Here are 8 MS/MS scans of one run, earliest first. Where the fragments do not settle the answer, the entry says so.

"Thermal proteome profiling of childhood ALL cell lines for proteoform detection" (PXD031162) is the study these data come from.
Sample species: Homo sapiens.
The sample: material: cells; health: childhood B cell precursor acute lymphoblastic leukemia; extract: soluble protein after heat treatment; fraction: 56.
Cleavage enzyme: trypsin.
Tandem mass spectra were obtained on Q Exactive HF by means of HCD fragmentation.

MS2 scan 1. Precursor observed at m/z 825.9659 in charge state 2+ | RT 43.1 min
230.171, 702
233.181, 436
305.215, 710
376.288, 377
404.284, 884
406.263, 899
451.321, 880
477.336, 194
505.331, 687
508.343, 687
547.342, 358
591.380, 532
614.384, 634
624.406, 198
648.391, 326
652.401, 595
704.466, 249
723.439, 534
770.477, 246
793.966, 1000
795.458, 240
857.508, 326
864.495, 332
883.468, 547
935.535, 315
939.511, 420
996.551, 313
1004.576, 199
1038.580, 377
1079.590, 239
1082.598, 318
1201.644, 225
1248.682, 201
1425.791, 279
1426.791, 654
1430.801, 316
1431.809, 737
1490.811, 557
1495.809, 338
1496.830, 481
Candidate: (+304.21)-TVFAC(+57.02)LM(+15.99)GK(+304.21), confident, 99%
Chemical formula: C61[13C]14H125N13[15N]4O19S2
Neutral mass: 1649.917 Da
Interpreted peaks:
ion	m/z
whole tag	305.215
b1	406.263
y1	451.321
a2	477.336
b2	505.331
y2	508.343
y3-64	591.380
a3	624.406
b3	652.401
y4-64	704.466
b4	723.439
precursor-64^2+	793.966
y5-64	864.495
b5	883.468
y6-64	935.535
b6	996.551
b7-64	1079.590
y7-64	1082.598

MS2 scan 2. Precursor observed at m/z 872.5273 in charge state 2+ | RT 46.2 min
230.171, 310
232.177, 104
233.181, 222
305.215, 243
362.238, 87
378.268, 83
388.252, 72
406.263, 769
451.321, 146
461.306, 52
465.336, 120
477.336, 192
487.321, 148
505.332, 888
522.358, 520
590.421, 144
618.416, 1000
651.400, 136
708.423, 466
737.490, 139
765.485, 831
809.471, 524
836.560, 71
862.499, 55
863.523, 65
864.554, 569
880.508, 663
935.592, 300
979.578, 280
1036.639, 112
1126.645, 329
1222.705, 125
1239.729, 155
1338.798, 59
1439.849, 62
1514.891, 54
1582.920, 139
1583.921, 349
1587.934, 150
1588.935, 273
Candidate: unidentified
Neutral mass: 1743.040 Da

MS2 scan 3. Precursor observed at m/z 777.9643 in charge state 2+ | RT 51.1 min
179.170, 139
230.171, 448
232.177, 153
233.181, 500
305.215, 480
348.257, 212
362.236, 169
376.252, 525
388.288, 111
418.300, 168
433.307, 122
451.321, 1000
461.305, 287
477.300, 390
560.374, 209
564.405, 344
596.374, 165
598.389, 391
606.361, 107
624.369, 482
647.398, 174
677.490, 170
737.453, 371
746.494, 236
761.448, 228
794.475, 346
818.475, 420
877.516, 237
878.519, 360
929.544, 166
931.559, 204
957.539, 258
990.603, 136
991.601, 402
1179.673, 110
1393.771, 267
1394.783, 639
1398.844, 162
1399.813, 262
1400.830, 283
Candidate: (+304.21)-ATFLGYFK(+304.21), confident, 99%
Chemical formula: C64[13C]14H117N11[15N]4O17
Neutral mass: 1553.914 Da
Interpreted peaks:
ion	m/z
whole tag	305.215
a1	348.257
b1	376.252
y1-18	433.307
y1	451.321
b2	477.300
a3	596.374
y2	598.389
b3-18	606.361
b3	624.369
b4	737.453
y3	761.448
b5	794.475
y4	818.475
a6	929.544
y5	931.559
b6	957.539
y7	1179.673

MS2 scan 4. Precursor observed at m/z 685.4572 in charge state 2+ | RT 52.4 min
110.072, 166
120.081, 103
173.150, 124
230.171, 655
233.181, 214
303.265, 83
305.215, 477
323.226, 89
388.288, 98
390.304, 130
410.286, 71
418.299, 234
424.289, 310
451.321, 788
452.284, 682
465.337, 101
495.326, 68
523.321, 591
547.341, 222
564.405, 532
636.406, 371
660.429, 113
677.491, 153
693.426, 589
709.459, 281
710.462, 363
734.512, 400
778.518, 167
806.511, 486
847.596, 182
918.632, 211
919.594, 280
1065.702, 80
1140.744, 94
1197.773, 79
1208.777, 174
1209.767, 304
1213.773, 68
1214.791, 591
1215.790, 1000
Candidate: (+304.21)-FALGILK(+304.21), confident, 99%
Chemical formula: C54[13C]14H114N10[15N]4O14
Taxon: Homo sapiens
Neutral mass: 1368.900 Da
Interpreted peaks:
ion	m/z
imm F	120.081
whole tag	305.215
a1	424.289
y1	451.321
b1	452.284
a2	495.326
b2	523.321
y2	564.405
b3	636.406
y3	677.491
b4	693.426
y4	734.512
a5	778.518
b5	806.511
y5	847.596
y6	918.632
b6	919.594

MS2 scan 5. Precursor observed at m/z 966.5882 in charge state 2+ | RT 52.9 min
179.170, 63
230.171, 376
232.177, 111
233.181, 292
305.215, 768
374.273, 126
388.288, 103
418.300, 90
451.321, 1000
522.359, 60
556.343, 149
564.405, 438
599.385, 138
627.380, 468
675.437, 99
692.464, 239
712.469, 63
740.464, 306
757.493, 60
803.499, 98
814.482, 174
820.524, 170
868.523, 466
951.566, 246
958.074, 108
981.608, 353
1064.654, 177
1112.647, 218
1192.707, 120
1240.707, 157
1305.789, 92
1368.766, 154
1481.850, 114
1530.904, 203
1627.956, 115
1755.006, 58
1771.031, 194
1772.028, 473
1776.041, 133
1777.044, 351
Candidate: (+304.21)-PPGALQLMQQLK(+304.21), confident, 99%
Chemical formula: C75[13C]14H152N18[15N]4O22S
Taxon: Homo sapiens
Neutral mass: 1931.162 Da
Interpreted peaks:
ion	m/z
whole tag	305.215
a1	374.273
y1	451.321
b3	556.343
y2	564.405
a4	599.385
b4	627.380
y3-17	675.437
y3	692.464
a5	712.469
b5	740.464
y4-17	803.499
y4	820.524
b6	868.523
y5	951.566
precursor-17^2+	958.074
b7	981.608
y6	1064.654
b8	1112.647
y7	1192.707
b9	1240.707
y8	1305.789
b10	1368.766
b11	1481.850
y11	1530.904

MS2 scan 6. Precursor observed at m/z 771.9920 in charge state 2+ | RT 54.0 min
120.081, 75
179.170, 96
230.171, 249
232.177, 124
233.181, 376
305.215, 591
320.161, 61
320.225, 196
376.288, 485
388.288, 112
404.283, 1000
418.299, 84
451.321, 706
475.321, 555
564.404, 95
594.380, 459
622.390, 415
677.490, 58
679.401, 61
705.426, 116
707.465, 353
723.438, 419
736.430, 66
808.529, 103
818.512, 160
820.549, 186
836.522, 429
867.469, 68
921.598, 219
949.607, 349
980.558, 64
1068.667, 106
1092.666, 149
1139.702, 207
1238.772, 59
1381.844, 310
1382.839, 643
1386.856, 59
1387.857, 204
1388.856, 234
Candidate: (+304.21)-VAFTLLE(+14.02)K(+304.21), probable, 90%
Chemical formula: C61[13C]14H125N11[15N]4O18
Taxon: Homo sapiens
Neutral mass: 1541.969 Da
Interpreted peaks:
ion	m/z
imm F	120.081
whole tag	305.215
int(AFT)	320.161
a1	376.288
b1	404.283
y1	451.321
b2	475.321
y2	594.380
b3	622.390
b4-18	705.426
y3	707.465
b4	723.438
a5	808.529
b5-18	818.512
y4	820.549
b5	836.522
y5	921.598
b6	949.607
y6	1068.667
b7	1092.666
y7	1139.702

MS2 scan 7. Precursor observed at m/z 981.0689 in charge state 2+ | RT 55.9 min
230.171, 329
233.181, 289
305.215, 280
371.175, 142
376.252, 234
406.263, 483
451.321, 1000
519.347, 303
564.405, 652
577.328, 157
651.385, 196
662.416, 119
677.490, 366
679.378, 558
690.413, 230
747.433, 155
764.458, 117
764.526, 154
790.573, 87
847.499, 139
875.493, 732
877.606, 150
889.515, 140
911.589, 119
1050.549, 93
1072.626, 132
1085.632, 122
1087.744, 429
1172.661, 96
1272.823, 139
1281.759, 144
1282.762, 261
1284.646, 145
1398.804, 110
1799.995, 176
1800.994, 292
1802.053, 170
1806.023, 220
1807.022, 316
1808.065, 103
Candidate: (+304.21)-TLC(+57.02)PLC(+57.02)FSILK(+304.21) at M+1, confident, 99%
Chemical formula: C77[13C]14H152N16[15N]4O22S2
Taxon: Homo sapiens
Neutral mass: 1960.123 Da (M+1 peak)
Interpreted peaks:
ion	m/z
whole tag	305.215
int(LC(+57.02)P)	371.175
b1	406.263
y1	451.321
b2	519.347
y2	564.405
a3	651.385
y3	677.490
b3	679.378
y4	764.526
b5	889.515
y5	911.589
y8	1281.759
y8 iso1	1282.762

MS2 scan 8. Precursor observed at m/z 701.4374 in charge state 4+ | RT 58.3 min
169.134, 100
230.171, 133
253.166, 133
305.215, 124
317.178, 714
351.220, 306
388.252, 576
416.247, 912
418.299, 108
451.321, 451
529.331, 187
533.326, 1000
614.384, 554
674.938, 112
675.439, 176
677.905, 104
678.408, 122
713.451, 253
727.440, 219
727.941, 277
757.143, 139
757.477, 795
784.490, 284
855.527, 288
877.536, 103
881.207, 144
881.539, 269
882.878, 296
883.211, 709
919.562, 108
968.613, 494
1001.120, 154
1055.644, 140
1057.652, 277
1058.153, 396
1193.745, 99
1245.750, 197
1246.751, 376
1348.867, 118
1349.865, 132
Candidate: (+304.21)-IDLRPVLGEGVPILASFLRK(+304.21) at M+1, likely, 70%
Neutral mass: 2801.720 Da (M+1 peak)
Interpreted peaks:
ion	m/z
whole tag	305.215
b1	418.299
y1	451.321
b2	533.326
y9^2+	674.938
y9^2+ iso1	675.439
b10^2+	677.905
b10^2+ iso1	678.408
b11^2+	727.440
b11^2+ iso1	727.941
y18^3+	757.143
y18^3+ iso1	757.477
y9	1348.867
y9 iso1	1349.865